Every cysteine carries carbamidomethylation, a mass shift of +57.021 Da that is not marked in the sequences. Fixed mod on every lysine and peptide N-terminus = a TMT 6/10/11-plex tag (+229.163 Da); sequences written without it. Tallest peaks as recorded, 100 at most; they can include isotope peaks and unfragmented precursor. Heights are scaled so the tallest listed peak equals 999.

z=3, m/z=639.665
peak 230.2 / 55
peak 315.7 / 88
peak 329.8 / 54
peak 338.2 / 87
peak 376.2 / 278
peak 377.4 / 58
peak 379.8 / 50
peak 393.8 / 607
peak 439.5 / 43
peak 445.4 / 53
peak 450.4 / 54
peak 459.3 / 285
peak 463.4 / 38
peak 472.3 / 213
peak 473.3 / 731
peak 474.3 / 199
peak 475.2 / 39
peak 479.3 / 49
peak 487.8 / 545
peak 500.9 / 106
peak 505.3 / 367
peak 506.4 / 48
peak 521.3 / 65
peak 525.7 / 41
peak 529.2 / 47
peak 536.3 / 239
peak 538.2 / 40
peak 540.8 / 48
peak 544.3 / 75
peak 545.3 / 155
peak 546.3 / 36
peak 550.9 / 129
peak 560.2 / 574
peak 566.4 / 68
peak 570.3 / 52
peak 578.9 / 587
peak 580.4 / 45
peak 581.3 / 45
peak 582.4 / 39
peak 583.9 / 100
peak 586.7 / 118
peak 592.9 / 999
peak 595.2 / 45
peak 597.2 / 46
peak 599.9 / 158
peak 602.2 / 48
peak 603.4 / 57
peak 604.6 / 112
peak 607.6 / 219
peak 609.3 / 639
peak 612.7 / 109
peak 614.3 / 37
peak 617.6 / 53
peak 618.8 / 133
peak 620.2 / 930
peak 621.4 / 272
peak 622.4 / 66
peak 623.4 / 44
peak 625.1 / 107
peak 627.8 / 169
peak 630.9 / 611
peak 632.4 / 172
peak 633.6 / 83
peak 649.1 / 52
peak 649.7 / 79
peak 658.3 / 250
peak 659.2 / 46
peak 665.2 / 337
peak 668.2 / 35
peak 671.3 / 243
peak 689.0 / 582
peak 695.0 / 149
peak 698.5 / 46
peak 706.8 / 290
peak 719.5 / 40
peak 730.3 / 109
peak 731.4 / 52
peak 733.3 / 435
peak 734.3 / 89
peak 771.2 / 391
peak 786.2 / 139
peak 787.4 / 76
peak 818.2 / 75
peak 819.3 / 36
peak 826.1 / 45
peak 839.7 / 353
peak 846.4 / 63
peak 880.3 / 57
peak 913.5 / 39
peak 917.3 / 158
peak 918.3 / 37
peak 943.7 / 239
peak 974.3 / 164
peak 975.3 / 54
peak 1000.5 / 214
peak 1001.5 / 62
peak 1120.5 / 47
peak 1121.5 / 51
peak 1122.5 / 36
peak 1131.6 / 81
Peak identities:
376.2 → y1 +K
505.3 → y2 +E
620.2 → y3 +D
733.3 → y4 +I
846.4 → y5 +L
943.7 → y6 +P
472.3 → y6++
1000.5 → y7 +G
500.9 → y7++
1131.6 → y8 +M
566.4 → y8++
521.3 → b2 +MC
658.3 → b3 +H
786.2 → b4 +Q
393.8 → b4++
917.3 → b5 +M
459.3 → b5++
974.3 → b6 +G
487.8 → b6++
536.3 → b7++ +P
592.9 → b8++ +L
706.8 → b10++ +ID
771.2 → b11++ +E
583.9 → b8-H2O++
377.4 → y1 iso1
506.4 → y2 iso1
621.4 → y3 iso1
659.2 → b3 iso1
734.3 → y4 iso1
787.4 → b4 iso1
918.3 → b5 iso1
975.3 → b6 iso1
1001.5 → y7 iso1
Candidate sequences:
  MCHQMGPLIDEK (high)
Modifications: only the fixed ones
Calculated monoisotopic mass: 1915.9724 Da
Bonds covered: 10 of 11
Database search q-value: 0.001
Protein: Signal transducing adapter molecule 1 (STAM, Q92783)
Protein positions: 335-346
Protein's organism: Homo sapiens
Neutral mass: 1915.973 Da

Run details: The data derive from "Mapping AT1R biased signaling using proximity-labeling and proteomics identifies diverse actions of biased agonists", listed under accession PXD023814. Taxonomy: Homo sapiens. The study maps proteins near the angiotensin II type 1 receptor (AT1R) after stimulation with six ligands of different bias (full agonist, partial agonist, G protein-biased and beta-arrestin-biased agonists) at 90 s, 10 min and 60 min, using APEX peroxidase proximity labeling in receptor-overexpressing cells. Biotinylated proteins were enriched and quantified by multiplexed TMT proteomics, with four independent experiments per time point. Conditions of this sample: material: cells (streptavidin-enriched proximity-labeled proteins); genotype: doxycycline-inducible AT1R-APEX overexpression; extract: biotin-streptavidin enrichment; method: TMT multiplexed labeling, Orbitrap. The sample was digested using trypsin. Dissociation method: CID. Fragment m/z values are accurate only to about 0.5.